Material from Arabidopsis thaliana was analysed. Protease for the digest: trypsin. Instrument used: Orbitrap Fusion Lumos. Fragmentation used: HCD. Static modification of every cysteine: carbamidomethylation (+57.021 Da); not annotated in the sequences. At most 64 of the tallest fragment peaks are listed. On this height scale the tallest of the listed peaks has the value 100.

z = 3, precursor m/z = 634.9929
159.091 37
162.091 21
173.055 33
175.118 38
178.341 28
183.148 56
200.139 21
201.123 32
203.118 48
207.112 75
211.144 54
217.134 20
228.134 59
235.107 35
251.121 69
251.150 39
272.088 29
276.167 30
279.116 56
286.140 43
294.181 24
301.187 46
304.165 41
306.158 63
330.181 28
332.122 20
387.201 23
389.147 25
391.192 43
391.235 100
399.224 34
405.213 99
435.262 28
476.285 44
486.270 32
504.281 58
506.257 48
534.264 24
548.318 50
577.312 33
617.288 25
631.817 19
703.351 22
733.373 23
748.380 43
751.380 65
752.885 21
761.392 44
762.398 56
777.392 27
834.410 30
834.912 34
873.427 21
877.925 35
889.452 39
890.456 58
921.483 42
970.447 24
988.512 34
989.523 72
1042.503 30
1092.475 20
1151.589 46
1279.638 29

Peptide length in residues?
It contains 16 residues.

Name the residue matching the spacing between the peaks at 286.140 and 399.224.
Gap: 113.084 | Match: leucine or isoleucine (L/I) | Residue mass: 113.084

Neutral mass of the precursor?
1901.957 Da [(m/z − 1.00728) × 3].

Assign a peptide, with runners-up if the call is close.
[Carbamyl]-ELLVGKDDELLETETR 90%

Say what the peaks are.
ion	m/z
b1	173.055
y1	175.118
y2	276.167
b2	286.140
y3-18	387.201
b3	399.224
y3	405.213
y4	506.257
y5-18	617.288
y12(2+)	703.351
y6	748.380
y13(2+)	752.885
b9	1042.503

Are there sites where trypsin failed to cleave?
The count is 1, after K6.

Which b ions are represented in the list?
b1, b2, b3 and b9.